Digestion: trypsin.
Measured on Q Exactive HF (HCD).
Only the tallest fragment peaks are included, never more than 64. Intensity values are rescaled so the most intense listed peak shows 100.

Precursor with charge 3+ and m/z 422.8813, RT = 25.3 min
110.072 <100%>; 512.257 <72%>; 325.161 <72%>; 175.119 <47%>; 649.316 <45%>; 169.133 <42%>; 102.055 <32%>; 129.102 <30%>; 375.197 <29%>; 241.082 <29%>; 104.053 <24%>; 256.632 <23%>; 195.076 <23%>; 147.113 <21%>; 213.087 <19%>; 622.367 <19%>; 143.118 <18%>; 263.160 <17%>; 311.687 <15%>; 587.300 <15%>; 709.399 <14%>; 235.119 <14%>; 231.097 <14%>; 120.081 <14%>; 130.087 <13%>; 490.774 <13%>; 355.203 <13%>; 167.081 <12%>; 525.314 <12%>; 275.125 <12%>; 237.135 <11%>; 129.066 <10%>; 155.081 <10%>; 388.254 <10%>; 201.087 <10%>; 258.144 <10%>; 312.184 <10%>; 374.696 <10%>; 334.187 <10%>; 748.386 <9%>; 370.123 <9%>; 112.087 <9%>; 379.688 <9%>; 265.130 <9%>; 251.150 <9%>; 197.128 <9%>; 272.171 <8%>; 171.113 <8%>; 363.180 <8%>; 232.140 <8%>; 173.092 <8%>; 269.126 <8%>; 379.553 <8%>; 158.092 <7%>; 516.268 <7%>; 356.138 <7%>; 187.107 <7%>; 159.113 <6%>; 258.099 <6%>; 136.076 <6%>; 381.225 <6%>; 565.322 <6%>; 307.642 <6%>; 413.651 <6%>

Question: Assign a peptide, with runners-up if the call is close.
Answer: EEEAVSPHLQK (near certain)

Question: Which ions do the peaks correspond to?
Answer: 102.055 a1, 110.072 imm H, 129.102 y1-H2O, 130.087 y1-NH3, 147.113 y1, 231.097 a2, 241.082 b2-H2O, 258.144 y2-NH3, 263.160 y4^2+, 311.687 y5^2+, 355.203 y6^2+, 370.123 b3-H2O, 388.254 y3, 525.314 y4, 622.367 y5, 709.399 y6

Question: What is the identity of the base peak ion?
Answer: That's imm H at m/z 110.072, in other words the immonium ion of histidine.